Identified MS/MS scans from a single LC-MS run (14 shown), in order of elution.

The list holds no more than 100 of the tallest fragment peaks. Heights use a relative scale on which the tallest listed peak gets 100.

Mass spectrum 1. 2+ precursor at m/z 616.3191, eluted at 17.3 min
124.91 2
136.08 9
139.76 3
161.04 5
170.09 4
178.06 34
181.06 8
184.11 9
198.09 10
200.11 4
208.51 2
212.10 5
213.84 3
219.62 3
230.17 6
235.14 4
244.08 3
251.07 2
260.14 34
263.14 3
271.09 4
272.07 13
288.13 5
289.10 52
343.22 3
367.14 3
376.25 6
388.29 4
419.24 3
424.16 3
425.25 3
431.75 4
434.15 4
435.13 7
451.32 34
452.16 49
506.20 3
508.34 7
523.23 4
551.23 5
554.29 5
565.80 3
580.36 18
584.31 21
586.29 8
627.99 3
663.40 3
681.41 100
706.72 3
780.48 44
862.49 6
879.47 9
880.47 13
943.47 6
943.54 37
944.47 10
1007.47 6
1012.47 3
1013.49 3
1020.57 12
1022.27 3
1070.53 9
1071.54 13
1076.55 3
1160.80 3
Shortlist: {"C[+57.0215]QYVTEK[+304.2071]": "secure, 99%"}
Bonds covered: 5 of 6
Order not shown by the fragments: C1-Q2
Fragment assignments: 681.41 (y3), 289.10 (b2), 452.16 (b3), 780.48 (y4), 943.54 (y5), 451.32 (y1), 580.36 (y2), 272.07 (b2-NH3), 136.08 (immonium Y), 435.13 (b3-NH3), 551.23 (b4), 235.14 (internal YV-CO), 434.15 (b3-H2O), 271.09 (b2-H2O), 523.23 (a4), 663.40 (y3-H2O), 424.16 (a3), 263.14 (internal YV)

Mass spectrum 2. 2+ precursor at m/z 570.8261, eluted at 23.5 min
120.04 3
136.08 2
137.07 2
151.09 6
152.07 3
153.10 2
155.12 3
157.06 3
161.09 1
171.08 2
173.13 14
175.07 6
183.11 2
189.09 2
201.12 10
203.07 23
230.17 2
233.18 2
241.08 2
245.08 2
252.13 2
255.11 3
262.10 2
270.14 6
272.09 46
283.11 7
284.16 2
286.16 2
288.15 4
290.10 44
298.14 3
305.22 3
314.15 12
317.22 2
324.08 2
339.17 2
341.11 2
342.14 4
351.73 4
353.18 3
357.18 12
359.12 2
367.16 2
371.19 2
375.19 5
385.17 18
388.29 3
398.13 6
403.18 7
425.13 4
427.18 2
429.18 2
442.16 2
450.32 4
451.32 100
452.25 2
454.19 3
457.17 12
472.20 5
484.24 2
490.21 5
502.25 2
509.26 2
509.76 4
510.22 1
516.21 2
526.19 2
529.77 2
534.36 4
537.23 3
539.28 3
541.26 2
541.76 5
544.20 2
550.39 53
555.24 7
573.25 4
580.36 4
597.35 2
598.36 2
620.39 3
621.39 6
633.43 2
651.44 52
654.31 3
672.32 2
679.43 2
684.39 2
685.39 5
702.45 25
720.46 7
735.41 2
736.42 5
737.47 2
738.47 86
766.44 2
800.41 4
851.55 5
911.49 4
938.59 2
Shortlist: {"SDSLSTVK[+304.2071]": "secure, 99%"}
Bonds covered: 6 of 7
Order not shown by the fragments: S1-D2
Fragment assignments: 451.32 (y1), 738.47 (y4), 550.39 (y2), 651.44 (y3), 272.09 (b3-H2O), 290.10 (b3), 203.07 (b2), 385.17 (b4-H2O), 173.13 (internal SL-CO), 201.12 (internal SL), 403.18 (b4), 720.46 (y4-H2O), 175.07 (a2), 270.14 (internal SLS-H2O), 375.19 (a4), 490.21 (b5), 472.20 (b5-H2O), 851.55 (y5), 573.25 (b6-H2O), 288.15 (internal SLS), 305.22 (tag ion), 672.32 (b7-H2O), 938.59 (y6), 183.11 (internal SL-H2O), 171.08 (internal ST-H2O), 633.43 (y3-H2O), 189.09 (internal ST), 262.10 (a3), 161.09 (internal ST-CO)

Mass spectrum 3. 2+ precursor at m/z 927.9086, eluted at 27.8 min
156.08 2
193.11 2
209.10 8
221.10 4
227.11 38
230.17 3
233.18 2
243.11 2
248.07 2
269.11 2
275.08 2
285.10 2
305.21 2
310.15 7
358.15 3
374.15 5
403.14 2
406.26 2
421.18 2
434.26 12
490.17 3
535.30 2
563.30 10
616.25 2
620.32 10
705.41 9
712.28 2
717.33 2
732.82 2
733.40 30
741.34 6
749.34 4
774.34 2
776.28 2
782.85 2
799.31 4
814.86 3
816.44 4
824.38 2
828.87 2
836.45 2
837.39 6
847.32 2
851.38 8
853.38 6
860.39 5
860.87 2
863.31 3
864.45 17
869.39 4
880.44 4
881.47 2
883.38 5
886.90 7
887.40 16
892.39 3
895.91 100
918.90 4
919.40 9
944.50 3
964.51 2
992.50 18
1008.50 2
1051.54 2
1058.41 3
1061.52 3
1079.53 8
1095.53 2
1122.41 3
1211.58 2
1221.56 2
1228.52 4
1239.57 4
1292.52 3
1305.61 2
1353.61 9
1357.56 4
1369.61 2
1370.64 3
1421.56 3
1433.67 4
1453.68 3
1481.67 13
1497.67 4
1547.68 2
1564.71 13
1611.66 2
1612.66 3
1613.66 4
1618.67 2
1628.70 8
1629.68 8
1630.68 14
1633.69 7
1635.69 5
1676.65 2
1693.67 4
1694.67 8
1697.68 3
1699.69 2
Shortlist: {"[+304.2071]-EEGLMQSC[+57.0215]NQM[+15.9949]HA": "secure, 99%"}
Bonds covered: 12 of 12
Order not shown by the fragments: none
Fragment assignments: 895.91 (precursor-CH4SO++), 227.11 (y2), 733.40 (b4), 992.50 (b6), 864.45 (b5), 1564.71 (b11-CH4SO), 1481.67 (b10), 434.26 (b1), 563.30 (b2), 620.32 (b3), 919.40 (precursor-NH3++), 705.41 (a4), 1353.61 (b9), 1079.53 (b7), 1628.70 (b11), 209.10 (y2-H2O), 310.15 (y3-CH4SO), 374.15 (y3), 883.38 (b12++), 1239.57 (b8), 918.90 (precursor-H2O++), 1357.56 (y12-CH4SO), 799.31 (y7-CH4SO), 1228.52 (y11-CH4SO), 863.31 (y7), 1058.41 (y9-CH4SO), 1453.68 (a10), 490.17 (internal QSC[+57.0215]N), 1292.52 (y11), 1122.41 (y9), 1061.52 (b7-H2O), 1421.56 (y12), 305.21 (tag ion), 964.51 (a6), 535.30 (a2), 406.26 (a1), 776.28 (y6), 712.28 (y6-CH4SO), 836.45 (a5), 403.14 (internal C[+57.0215]NQ), 1221.56 (b8-H2O), 616.25 (y5), 1051.54 (a7)

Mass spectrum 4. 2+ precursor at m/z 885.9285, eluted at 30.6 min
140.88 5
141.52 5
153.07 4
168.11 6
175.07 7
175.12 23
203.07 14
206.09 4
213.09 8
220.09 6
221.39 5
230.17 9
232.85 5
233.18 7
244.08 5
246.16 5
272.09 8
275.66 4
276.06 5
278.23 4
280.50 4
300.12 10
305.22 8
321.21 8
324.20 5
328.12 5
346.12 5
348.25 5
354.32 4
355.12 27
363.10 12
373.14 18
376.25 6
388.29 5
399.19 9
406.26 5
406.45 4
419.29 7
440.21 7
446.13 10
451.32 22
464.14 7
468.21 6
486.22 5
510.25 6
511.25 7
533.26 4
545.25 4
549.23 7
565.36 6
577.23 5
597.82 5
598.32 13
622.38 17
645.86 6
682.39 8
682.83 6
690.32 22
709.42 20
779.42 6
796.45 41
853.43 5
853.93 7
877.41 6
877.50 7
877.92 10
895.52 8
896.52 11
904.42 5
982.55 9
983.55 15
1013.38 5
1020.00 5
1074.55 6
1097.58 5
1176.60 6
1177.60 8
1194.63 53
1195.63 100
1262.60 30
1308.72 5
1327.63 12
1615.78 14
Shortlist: {"SDC[+57.0215]TLPDSVSSGNK[+304.2071]": "secure, 99%"}
Bonds covered: 12 of 13
Order not shown by the fragments: S1-D2
Fragment assignments: 1194.63 (y9), 796.45 (y5), 451.32 (y1), 709.42 (y4), 622.38 (y3), 203.07 (b2), 363.10 (b3), 300.12 (internal PDS), 446.13 (b4-H2O), 877.92 (precursor-NH3++ M+1), 399.19 (internal PDSV), 982.55 (y7), 895.52 (y6), 305.22 (tag ion), 1177.60 (y9-NH3), 464.14 (b4), 877.50 (y6-H2O), 175.07 (a2), 549.23 (a5), 779.42 (y5-NH3), 877.41 (precursor-NH3++), 565.36 (y2), 486.22 (internal PDSVS), 577.23 (b5), 597.82 (y9++), 1097.58 (y8)

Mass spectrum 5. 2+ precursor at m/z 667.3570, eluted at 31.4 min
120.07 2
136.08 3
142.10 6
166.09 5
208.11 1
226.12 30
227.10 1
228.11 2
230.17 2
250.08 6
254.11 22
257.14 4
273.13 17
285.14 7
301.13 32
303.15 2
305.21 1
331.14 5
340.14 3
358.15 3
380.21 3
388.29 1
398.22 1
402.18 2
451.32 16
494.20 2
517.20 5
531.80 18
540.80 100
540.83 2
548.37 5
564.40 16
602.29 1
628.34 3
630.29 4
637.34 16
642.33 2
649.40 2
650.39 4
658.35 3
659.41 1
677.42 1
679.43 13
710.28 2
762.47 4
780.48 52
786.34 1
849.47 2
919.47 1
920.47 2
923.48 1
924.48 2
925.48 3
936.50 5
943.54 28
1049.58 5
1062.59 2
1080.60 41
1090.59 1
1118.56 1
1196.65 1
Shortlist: {"HFISGDEPK[+304.2071]": "probable, 90%"}
Bonds covered: 7 of 8
Order not shown by the fragments: G5-D6
Fragment assignments: 451.32 (y1), 285.14 (b2), 1049.58 (y7), 548.37 (y2), 936.50 (y6), 257.14 (a2), 658.35 (precursor-H2O++), 380.21 (b3-H2O), 920.47 (y6-NH3 M+1), 849.47 (y5), 919.47 (y6-NH3), 305.21 (tag ion), 786.34 (b7), 677.42 (y3), 398.22 (b3), 1196.65 (y8), 659.41 (y3-H2O)

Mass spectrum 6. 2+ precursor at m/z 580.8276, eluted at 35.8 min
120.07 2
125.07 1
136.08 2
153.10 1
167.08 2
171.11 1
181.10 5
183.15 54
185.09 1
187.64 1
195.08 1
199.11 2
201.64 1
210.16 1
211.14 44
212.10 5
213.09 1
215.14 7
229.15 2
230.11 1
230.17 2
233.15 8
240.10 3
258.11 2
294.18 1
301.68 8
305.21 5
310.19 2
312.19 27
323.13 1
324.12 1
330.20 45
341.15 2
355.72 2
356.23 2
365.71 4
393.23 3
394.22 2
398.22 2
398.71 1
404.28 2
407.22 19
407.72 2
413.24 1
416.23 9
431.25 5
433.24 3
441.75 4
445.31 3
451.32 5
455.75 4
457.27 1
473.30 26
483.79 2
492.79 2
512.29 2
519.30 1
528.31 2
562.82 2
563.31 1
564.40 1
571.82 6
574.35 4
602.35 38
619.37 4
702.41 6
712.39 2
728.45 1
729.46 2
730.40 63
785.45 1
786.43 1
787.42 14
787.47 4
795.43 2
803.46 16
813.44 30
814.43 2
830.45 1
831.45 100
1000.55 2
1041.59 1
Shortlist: {"[+304.2071]-SSGPPTTIP": "probable, 90%"}
Bonds covered: 3 of 8
Order not shown by the fragments: S1-P5, I8-P9
Fragment assignments: 831.45 (b6), 730.40 (b5), 330.20 (y3), 211.14 (y2-H2O), 813.44 (b6-H2O), 312.19 (y3-H2O), 803.46 (a6), 215.14 (internal TI), 702.41 (a5), 571.82 (precursor-H2O++), 305.21 (tag ion), 431.25 (y4), 181.10 (internal PT-H2O), 712.39 (b5-H2O), 229.15 (y2), 199.11 (internal PT), 171.11 (internal PT-CO), 413.24 (y4-H2O)

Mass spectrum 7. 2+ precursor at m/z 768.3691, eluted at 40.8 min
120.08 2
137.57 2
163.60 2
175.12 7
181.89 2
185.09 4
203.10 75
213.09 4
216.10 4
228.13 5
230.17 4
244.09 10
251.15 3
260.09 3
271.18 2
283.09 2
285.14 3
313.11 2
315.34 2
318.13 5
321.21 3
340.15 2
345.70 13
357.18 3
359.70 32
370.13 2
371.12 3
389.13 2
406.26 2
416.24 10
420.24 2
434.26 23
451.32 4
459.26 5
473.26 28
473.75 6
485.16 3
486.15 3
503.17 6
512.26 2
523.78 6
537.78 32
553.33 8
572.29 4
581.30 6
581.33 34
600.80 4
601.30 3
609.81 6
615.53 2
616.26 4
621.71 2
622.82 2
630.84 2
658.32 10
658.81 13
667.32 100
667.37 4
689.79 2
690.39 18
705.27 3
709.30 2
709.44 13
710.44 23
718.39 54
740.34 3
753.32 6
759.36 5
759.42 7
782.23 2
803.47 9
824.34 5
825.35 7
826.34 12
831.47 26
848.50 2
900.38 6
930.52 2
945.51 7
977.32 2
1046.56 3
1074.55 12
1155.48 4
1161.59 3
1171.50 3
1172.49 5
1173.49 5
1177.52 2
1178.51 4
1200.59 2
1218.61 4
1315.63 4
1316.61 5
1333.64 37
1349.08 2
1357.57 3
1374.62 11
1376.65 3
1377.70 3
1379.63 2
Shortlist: {"[+304.2071]-EFHLNESGDPS": "secure, 99%"}
Bonds covered: 9 of 10
Order not shown by the fragments: P10-S11
Fragment assignments: 667.32 (b9++), 203.10 (y2), 718.39 (b3), 1333.64 (b9), 581.33 (b2), 537.78 (b6++), 473.26 (b5++), 831.47 (b4), 434.26 (b1), 690.39 (a3), 658.81 (b9-NH3++), 1074.55 (b6), 244.09 (internal NE), 658.32 (b9-H2O++), 803.47 (a4), 553.33 (a2), 945.51 (b5), 609.81 (b8++), 581.30 (b7++), 759.36 (precursor-H2O++), 1316.61 (b9-NH3), 318.13 (y3), 228.13 (internal LN), 185.09 (y2-H2O), 572.29 (b7-H2O++), 1218.61 (b8), 216.10 (internal NE-CO), 600.80 (b8-H2O++), 1315.63 (b9-H2O), 213.09 (internal DP), 357.18 (internal LNE), 251.15 (internal HL), 1161.59 (b7), 601.30 (b8-NH3++), 705.27 (y7), 1046.56 (a6), 285.14 (internal FH), 260.09 (internal SGD), 120.08 (immonium F), 1200.59 (b8-H2O), 389.13 (internal ESGD), 512.26 (internal FHLN), 406.26 (a1)

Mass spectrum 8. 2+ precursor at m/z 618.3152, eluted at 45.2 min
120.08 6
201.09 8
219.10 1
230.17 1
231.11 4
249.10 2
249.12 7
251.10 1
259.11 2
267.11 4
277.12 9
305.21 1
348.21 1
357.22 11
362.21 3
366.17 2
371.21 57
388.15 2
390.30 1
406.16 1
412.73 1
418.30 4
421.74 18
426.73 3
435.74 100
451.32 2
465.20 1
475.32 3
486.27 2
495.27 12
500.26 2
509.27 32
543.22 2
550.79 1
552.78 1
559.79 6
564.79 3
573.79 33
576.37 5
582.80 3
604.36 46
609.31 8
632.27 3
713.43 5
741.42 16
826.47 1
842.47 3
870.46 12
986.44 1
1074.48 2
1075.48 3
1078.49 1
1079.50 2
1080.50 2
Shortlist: {"[+304.2071]-LGEHEFEA": "secure, 99%"}
Bonds covered: 7 of 7
Order not shown by the fragments: none
Fragment assignments: 435.74 (b5++), 371.21 (b4++), 604.36 (b3), 573.79 (b7++), 509.27 (b6++), 741.42 (b4), 870.46 (b5), 277.12 (internal EF), 609.31 (precursor-H2O++), 201.09 (y2-H2O), 249.12 (internal EF-CO), 120.08 (immonium F), 713.43 (a4), 576.37 (a3), 267.11 (internal EH), 418.30 (b1), 475.32 (b2), 426.73 (b5-H2O++), 842.47 (a5), 362.21 (b4-H2O++), 564.79 (b7-H2O++), 632.27 (y5), 259.11 (internal EF-H2O), 500.26 (b6-H2O++), 366.17 (y3), 249.10 (internal EH-H2O), 388.15 (internal EFE-H2O), 543.22 (internal EHEF), 219.10 (y2), 305.21 (tag ion), 406.16 (internal EFE), 390.30 (a1)

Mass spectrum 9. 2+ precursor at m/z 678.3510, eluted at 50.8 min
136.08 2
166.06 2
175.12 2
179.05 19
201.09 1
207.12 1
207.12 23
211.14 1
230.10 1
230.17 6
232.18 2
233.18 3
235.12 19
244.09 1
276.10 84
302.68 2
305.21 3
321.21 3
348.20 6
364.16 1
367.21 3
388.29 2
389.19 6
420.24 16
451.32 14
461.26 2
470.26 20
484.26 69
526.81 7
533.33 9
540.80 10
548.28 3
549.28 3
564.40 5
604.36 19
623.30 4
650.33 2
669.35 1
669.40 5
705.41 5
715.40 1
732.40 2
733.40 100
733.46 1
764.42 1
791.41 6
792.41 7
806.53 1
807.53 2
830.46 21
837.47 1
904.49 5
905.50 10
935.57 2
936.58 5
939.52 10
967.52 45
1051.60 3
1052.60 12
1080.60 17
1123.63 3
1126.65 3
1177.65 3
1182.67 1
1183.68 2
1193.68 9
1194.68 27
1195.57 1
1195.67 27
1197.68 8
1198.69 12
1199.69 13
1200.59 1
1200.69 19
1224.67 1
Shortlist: {"[+304.2071]-DIAEPHIPC[+57.0215]": "secure, 99%"}
Bonds covered: 8 of 8
Order not shown by the fragments: none
Fragment assignments: 733.40 (b4), 276.10 (y2), 484.26 (b6++), 967.52 (b6), 207.12 (internal PH-CO), 830.46 (b5), 179.05 (y1), 235.12 (internal PH), 604.36 (b3), 1080.60 (b7), 420.24 (b1), 1052.60 (a7), 540.80 (b7++), 939.52 (a6), 533.33 (b2), 389.19 (y3), 348.20 (internal PHI), 705.41 (a4), 623.30 (y5), 305.21 (tag ion), 1177.65 (b8), 211.14 (internal IP), 364.16 (internal EPH), 715.40 (b4-H2O), 201.09 (internal AE)

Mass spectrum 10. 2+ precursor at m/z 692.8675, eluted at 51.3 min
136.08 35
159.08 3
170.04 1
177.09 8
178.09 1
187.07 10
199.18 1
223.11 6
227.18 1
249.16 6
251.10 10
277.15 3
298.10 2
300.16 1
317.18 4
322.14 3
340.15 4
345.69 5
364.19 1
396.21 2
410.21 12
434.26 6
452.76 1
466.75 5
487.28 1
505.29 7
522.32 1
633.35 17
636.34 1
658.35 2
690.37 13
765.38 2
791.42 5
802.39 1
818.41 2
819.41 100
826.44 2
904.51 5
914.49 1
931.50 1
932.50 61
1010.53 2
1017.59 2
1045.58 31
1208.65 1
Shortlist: {"[+304.2071]-EAQGEILYSA": "secure, 99%"}
Bonds covered: 8 of 9
Order not shown by the fragments: S9-A10
Fragment assignments: 819.41 (b5), 932.50 (b6), 136.08 (immonium Y), 1045.58 (b7), 633.35 (b3), 690.37 (b4), 251.10 (internal YS), 187.07 (internal GE), 177.09 (y2), 505.29 (b2), 434.26 (b1), 223.11 (internal YS-CO), 249.16 (internal LY-CO), 904.51 (a6), 791.42 (a5), 340.15 (y3), 322.14 (y3-H2O), 277.15 (internal LY), 159.08 (y2-H2O), 1017.59 (a7), 364.19 (internal LYS), 199.18 (internal IL-CO), 1208.65 (b8), 300.16 (internal GEI), 914.49 (b6-H2O), 227.18 (internal IL), 487.28 (b2-H2O), 802.39 (b5-NH3)

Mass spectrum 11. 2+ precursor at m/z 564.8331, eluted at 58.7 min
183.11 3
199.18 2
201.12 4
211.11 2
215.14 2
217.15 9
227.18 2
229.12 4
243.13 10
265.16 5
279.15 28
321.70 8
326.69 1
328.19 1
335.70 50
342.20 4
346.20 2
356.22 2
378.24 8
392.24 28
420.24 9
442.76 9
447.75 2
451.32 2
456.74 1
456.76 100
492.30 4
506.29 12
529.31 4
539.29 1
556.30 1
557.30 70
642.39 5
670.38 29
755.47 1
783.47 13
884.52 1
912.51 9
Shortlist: {"[+304.2071]-DHIIEVV": "secure, 99%"}
Bonds covered: 6 of 6
Order not shown by the fragments: none
Fragment assignments: 456.76 (b5++), 557.30 (b2), 670.38 (b3), 392.24 (b4++), 783.47 (b4), 506.29 (b6++), 243.13 (internal IE), 420.24 (b1), 217.15 (y2), 912.51 (b5), 642.39 (a3), 201.12 (internal EV-CO), 529.31 (a2), 342.20 (internal IEV), 229.12 (internal EV), 447.75 (b5-H2O++), 215.14 (internal IE-CO), 199.18 (internal II-CO), 356.22 (internal IIE), 346.20 (y3), 211.11 (internal EV-H2O), 227.18 (internal II), 328.19 (y3-H2O), 755.47 (a4), 539.29 (b2-H2O), 884.52 (a5)

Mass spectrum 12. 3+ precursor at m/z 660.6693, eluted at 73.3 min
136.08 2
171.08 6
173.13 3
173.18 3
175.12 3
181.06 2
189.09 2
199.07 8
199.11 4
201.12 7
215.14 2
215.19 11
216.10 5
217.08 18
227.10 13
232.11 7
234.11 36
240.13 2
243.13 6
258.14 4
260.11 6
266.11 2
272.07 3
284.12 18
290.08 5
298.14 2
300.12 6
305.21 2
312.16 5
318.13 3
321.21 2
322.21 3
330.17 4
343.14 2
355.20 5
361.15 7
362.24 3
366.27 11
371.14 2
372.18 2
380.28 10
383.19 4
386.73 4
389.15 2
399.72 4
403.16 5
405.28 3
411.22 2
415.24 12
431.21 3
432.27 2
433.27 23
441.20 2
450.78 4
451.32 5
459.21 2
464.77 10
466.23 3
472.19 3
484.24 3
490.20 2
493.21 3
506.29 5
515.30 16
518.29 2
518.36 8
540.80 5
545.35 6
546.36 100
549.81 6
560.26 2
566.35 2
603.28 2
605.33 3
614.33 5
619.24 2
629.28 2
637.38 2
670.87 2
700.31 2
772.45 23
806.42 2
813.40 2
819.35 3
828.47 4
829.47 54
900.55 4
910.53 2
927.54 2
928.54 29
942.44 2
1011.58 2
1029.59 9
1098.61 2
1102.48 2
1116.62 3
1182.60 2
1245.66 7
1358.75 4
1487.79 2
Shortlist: {"[+304.2071]-GALPEGVTSELEC[+57.0215]VTN": "secure, 99%"}
Bonds covered: 12 of 15
Order not shown by the fragments: P4-E5, C13-V14, T15-N16
Fragment assignments: 546.36 (b3), 829.47 (b6), 234.11 (y2), 928.54 (b7), 772.45 (b5), 433.27 (b2), 217.08 (y2-NH3), 284.12 (internal PEG), 227.10 (internal PE), 1029.59 (b8), 518.36 (a3), 361.15 (internal C[+57.0215]VT), 1245.66 (b10), 201.12 (internal VT), 232.11 (internal C[+57.0215]V-CO), 243.13 (internal EL), 260.11 (internal C[+57.0215]V), 300.12 (internal TSE-H2O), 171.08 (internal TS-H2O), 216.10 (y2-H2O), 290.08 (internal EC[+57.0215]), 312.16 (internal SEL-H2O), 403.16 (internal LEC[+57.0215]), 199.11 (internal PE-CO), 258.14 (internal GVT), 900.55 (a7), 1358.75 (b11), 330.17 (internal SEL), 383.19 (internal PEGV), 318.13 (internal TSE), 493.21 (y4), 405.28 (a2), 272.07 (internal EC[+57.0215]-H2O), 362.24 (b1), 431.21 (internal TSEL), 484.24 (internal PEGVT), 173.13 (internal VT-CO), 1116.62 (b9), 371.14 (internal EC[+57.0215]V-H2O), 189.09 (internal TS), 1011.58 (b8-H2O), 1487.79 (b12), 215.14 (internal EL-CO), 459.21 (internal SELE), 389.15 (internal EC[+57.0215]V), 372.18 (internal ELE), 343.14 (internal C[+57.0215]VT-H2O), 1098.61 (b9-H2O), 240.13 (internal GVT-H2O), 266.11 (internal PEG-H2O), 305.21 (tag ion), 910.53 (b7-H2O), 490.20 (internal EC[+57.0215]VT), 411.22 (internal ALPE)

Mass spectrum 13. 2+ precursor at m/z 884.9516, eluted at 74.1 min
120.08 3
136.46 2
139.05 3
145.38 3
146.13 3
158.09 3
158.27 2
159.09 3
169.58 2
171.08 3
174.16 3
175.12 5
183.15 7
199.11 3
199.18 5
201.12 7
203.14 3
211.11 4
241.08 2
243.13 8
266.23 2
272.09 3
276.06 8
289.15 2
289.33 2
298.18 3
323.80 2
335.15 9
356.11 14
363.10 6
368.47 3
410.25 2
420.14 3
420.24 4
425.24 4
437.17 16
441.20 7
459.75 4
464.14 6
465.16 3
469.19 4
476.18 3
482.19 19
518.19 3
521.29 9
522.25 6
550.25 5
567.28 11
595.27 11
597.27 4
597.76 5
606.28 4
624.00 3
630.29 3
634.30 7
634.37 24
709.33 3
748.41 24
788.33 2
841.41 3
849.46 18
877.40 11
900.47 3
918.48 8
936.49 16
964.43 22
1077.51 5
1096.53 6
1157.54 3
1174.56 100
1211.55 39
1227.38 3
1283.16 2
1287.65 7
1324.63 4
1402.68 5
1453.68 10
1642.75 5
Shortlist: {"[+304.2071]-DTINTSC[+57.0215]DIELLA": "secure, 99%"}
Bonds covered: 11 of 12
Order not shown by the fragments: L12-A13
Fragment assignments: 1211.55 (b8), 634.37 (b3), 748.41 (b4), 849.46 (b5), 936.49 (b6), 1453.68 (b10), 521.29 (b2), 918.48 (b6-H2O), 464.14 (internal TSC[+57.0215]D), 1096.53 (b7), 363.10 (internal SC[+57.0215]D), 1324.63 (b9), 420.24 (b1), 476.18 (internal SC[+57.0215]DI), 518.19 (internal C[+57.0215]DIE), 203.14 (y2)

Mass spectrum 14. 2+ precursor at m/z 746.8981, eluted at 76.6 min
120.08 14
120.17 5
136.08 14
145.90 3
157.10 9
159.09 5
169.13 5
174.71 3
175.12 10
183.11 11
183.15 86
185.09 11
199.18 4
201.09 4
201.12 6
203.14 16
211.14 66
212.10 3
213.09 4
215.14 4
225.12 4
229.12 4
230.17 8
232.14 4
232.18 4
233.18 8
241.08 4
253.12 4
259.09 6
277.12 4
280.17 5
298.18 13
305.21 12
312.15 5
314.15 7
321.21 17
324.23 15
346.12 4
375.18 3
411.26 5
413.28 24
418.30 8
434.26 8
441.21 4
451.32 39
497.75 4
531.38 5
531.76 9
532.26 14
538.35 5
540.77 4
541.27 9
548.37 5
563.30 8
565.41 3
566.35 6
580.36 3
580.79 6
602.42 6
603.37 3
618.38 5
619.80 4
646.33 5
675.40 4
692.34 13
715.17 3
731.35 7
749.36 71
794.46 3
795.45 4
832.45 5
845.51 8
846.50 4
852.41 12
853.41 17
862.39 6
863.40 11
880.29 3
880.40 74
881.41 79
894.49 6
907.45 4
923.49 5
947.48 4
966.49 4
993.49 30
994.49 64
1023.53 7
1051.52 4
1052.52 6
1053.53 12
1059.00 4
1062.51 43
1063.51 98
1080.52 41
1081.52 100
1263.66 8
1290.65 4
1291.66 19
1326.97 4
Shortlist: {"[+304.2071]-EEEGMLSPILA": "secure, 99%"}
Bonds covered: 8 of 10
Order not shown by the fragments: P8-I9, L10-A11
Fragment assignments: 881.41 (b5 M+1), 880.40 (b5), 749.36 (b4), 1062.51 (b7-H2O), 1080.52 (b7), 993.49 (b6), 413.28 (y4), 203.14 (y2), 324.23 (internal PIL), 298.18 (internal LSP), 692.34 (b3), 305.21 (tag ion), 852.41 (a5), 434.26 (b1), 563.30 (b2), 731.35 (b4-H2O), 862.39 (b5-H2O), 1052.52 (a7), 280.17 (internal LSP-H2O), 411.26 (internal LSPI), 1290.65 (b9)

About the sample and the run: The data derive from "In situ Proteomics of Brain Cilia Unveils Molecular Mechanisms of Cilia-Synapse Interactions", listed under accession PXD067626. Sample source (organism): Mus musculus. Streptavidin bead enrichment of biotinylated proteins, on-bead trypsin digestion, TMTpro labelling, pooling, high-pH reversed-phase fractionation (6 or 12 fractions); nanoLC on Accucore C18 with FAIMS on Orbitrap Exploris 480 or Ascend, HCD MS2. Recorded for this sample: extract: streptavidin-enriched biotinylated proteins; fraction: fraction 2. Proteolysis: trypsin. Fragmentation by HCD.